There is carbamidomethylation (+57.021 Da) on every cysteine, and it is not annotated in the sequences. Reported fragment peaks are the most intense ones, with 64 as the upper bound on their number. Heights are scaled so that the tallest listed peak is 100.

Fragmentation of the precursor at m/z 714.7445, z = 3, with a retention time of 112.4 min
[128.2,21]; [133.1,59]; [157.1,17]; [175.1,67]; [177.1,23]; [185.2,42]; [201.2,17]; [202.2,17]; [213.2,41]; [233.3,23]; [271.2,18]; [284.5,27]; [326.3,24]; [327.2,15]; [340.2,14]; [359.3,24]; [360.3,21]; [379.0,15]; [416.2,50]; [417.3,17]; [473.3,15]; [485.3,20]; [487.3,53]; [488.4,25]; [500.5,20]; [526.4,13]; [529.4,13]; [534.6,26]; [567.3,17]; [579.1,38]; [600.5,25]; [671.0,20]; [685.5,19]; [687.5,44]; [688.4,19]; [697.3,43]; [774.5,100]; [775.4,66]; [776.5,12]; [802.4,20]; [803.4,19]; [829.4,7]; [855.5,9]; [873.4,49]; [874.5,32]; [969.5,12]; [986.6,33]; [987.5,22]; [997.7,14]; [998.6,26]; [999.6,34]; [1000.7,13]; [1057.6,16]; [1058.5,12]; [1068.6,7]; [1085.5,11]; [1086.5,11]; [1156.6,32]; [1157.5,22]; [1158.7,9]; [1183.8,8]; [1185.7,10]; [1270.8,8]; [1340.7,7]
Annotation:
157.1: y1-H2O
175.1: y1
185.2: a2
213.2: b2
271.2: y2-NH3
326.3: b3
359.3: y3
416.2: y4
417.3: y4+i
473.3: b4
487.3: y5
529.4: y11^2
579.1: y12^2 or b11^2
600.5: y6
671.0: y14^2
687.5: y7
688.4: y7+i
774.5: y8
802.4: b7
873.4: y9
874.5: y9+i
986.6: y10
987.5: y10+i
1057.6: y11
1058.5: y11+i
1068.6: b10-NH3
1085.5: b10
1156.6: b11
1157.5: b11+i
1340.7: y14
Putative peptide: IVLFEAEPSVALVSSLAGALR [firm, 99%]
Modified residues: none | Formula: C98H164N24O29 | Share of listed intensity explained: 56% | Bond coverage: 14 of 20 | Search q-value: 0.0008 | Order not fixed by the main ion series: I1-V2, E5-E7, P8-V10, A19-L20

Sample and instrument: Taxon: Danio rerio. Sample details: material: extracellular vesicles. Protein cleavage by trypsin. MS/MS on LTQ Orbitrap, fragmentation by HCD. Low-resolution MS/MS; allow 0.5 m/z on fragment masses.